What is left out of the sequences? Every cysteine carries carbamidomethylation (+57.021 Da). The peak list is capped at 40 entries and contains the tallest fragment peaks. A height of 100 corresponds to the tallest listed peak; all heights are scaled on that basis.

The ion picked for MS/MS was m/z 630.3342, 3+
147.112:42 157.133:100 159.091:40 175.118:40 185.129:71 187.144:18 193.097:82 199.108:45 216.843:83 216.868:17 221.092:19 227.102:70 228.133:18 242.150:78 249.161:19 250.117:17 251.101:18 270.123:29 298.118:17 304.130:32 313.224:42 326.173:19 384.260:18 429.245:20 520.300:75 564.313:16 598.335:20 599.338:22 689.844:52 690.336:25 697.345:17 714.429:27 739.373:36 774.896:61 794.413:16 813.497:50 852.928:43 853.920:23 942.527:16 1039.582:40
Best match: ALGVAVGGGVEGSRDELFR
Probability correct: 90%
Modified residues: none
Calculated monoisotopic mass: 1887.9803 Da
Error: +0.3 ppm
Bonds covered: 7 of 18
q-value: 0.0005
Source protein: Syntaxin 18 (STX18, A0AAA9SDT0)
Species: Bos taurus
Measured neutral mass: 1887.981 Da
Residues whose order the peaks leave open: A1-L2, G7-D15, E16-F18
Annotation:
a2	157.133
b3	242.150
b2	185.129
y15^2+	774.896
y13^2+	689.844
y17^2+	852.928
y1	175.118
y14^2+	739.373
GVA internal	228.133
y4	564.313

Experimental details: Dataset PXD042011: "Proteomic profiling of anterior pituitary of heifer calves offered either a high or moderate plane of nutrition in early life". Organism: Bos taurus. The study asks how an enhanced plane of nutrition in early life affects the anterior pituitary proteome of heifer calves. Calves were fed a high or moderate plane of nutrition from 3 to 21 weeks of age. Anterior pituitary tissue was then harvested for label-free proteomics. The peptides come from proteins digested with trypsin. Note that the data were acquired on Q Exactive HF with HCD fragmentation.